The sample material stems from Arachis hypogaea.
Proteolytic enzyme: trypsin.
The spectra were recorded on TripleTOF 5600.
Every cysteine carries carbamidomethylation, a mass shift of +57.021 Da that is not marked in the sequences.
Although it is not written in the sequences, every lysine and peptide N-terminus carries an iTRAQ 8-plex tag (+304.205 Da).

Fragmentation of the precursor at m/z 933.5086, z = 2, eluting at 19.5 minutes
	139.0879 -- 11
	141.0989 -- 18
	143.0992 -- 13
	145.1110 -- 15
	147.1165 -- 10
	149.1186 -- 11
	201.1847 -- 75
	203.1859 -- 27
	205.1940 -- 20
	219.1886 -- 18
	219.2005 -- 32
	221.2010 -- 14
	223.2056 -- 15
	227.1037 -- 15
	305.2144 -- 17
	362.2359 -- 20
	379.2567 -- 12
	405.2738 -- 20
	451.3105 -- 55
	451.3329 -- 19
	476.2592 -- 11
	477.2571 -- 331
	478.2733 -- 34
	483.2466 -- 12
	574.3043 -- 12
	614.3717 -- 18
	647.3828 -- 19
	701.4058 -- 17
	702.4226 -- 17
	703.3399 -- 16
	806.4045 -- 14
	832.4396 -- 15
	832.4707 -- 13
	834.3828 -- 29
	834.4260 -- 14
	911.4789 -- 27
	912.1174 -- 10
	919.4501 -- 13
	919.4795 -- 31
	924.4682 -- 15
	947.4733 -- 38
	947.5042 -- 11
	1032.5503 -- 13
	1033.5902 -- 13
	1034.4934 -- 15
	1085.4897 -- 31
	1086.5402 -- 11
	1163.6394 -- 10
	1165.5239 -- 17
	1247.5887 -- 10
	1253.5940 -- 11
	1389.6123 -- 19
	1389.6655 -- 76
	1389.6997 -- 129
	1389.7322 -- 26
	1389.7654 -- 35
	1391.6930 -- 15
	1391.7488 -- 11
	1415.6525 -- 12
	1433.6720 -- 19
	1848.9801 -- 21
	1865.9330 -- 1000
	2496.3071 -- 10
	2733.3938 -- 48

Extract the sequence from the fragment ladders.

The precursor m/z of 933.5086 at charge 2+ translates to a neutral mass of 1865.003 Da.

The y ladder begins at 19.018 (water plus a proton) and is read from the C-terminus:
y1 451.3105: +432.2927 = K(+304.21)
y2 614.3717: +163.0612 = Y
y3 701.4058: +87.0341 = S
y4 832.4396: +131.0338 = M
y5 919.4795: +87.0399 = S
y6 1032.5503: +113.0708 = L/I
y 1389.6997: +357.1494 = a stretch that the mass alone does not identify
The whole peptide (MH+) lies 476.31 above the last y ion, matching a stretch that the mass alone does not identify

The b ladder begins at 1.007 (a proton) and is read from the N-terminus:
b1 362.2359: +361.2286 = G with the terminal +304.21
b2 477.2571: +115.0212 = D
b3 574.3043: +97.0472 = P
b4 703.3399: +129.0356 = E
b5 834.3828: +131.0429 = M
b6 947.4733: +113.0905 = L/I
b7 1034.4934: +87.0201 = S
b8 1165.5239: +131.0305 = M
Step from the final b ion to the whole peptide (MH+ - H2O): 682.48 = a stretch that the mass alone does not identify

With a calculated mass of 1864.952 Da, GDPEMISMSYK is the matched peptide. The masses do not tell L from I, so that choice is not read from the ladders.

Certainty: 99%
Peak assignments:
451.31 y(1) +K
614.37 y(2) +Y
701.41 y(3) +S
832.44 y(4) +M
919.48 y(5) +S
1032.55 y(6) +I
1389.70 y(9) +PEM
362.24 b(1) +G
477.26 b(2) +D
574.30 b(3) +P
703.34 b(4) +E
834.38 b(5) +M
947.47 b(6) +I
1034.49 b(7) +S
1165.52 b(8) +M
1415.65 b(10) +SY
924.47 p-H2O²⁺
1865.93 p